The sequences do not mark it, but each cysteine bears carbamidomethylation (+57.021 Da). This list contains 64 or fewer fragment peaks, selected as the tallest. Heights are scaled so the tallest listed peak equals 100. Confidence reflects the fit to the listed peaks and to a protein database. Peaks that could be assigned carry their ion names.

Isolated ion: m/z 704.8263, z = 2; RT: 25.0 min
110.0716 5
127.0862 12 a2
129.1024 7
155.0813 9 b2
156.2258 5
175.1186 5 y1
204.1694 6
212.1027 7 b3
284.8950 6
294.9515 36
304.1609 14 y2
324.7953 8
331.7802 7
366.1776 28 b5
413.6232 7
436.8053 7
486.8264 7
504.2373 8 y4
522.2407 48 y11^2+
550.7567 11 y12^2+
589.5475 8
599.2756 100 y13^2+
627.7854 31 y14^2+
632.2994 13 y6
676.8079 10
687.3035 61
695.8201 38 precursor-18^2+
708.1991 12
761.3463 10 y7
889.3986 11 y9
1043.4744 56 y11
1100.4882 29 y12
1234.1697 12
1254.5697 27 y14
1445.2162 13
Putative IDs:
#1 GPGPGPGGAEGAAEER: confident, 99%
Modifications: none; Calculated mass: 1407.6379 Da; Precursor error: +0.1 ppm; Explained intensity: 68%; Protein match: Homeobox protein MSX-2 (MSX2, P35548); Protein's organism: Homo sapiens

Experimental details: Biological source: Homo sapiens. Dissociation method: HCD.